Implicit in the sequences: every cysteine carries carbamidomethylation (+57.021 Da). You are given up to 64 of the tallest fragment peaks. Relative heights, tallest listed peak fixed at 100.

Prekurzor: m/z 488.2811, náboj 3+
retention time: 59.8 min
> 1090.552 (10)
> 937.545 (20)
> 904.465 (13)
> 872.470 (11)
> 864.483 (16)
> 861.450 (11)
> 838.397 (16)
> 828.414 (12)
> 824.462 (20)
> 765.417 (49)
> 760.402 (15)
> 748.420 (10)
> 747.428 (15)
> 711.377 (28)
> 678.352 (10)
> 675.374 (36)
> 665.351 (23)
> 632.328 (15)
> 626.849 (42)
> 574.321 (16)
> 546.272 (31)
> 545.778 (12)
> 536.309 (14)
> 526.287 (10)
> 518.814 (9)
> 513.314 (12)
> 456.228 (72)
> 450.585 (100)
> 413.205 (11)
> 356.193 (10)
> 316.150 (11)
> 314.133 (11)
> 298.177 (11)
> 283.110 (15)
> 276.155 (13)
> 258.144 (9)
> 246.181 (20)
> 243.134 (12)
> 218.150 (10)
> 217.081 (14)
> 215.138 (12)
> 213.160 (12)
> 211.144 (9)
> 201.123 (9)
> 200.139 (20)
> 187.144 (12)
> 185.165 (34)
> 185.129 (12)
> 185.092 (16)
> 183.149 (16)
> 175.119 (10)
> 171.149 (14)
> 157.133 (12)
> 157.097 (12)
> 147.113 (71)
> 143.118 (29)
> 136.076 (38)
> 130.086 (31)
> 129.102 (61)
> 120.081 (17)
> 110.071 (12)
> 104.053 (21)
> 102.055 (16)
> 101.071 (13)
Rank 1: LPSEVLLHNEAIK
Confidence: 95%
Modifications: none
Theoretical neutral mass: 1461.8191 Da
Share of listed intensity explained: 42%
Residues the ladder does not order: N9-I12
Peaks accounted for: y12(3+) at 450.585 | y1 at 147.113 | y1-18 at 129.102 | y11(2+) at 626.849 | y12(2+) at 675.374 | y1-17 at 130.086 | y6 at 711.377 | y7 at 824.462 | y8 at 937.545 | y5 at 574.321 | a2 at 183.149 | imm E at 102.055 | imm H at 110.071 | internal SEV at 316.150 | internal PSE at 314.133 | b3 at 298.177 | internal PSEV at 413.205 | y6(2+) at 356.193 | b5 at 526.287 | b2 at 211.144 | y9(2+) at 518.814

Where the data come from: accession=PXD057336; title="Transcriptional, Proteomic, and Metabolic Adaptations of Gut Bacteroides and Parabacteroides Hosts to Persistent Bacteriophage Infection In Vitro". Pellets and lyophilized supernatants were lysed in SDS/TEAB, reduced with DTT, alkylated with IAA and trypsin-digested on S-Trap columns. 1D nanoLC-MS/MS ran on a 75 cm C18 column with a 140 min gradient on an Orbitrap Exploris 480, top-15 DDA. Digestion enzyme: trypsin. Acquired on Orbitrap Exploris 480 with HCD.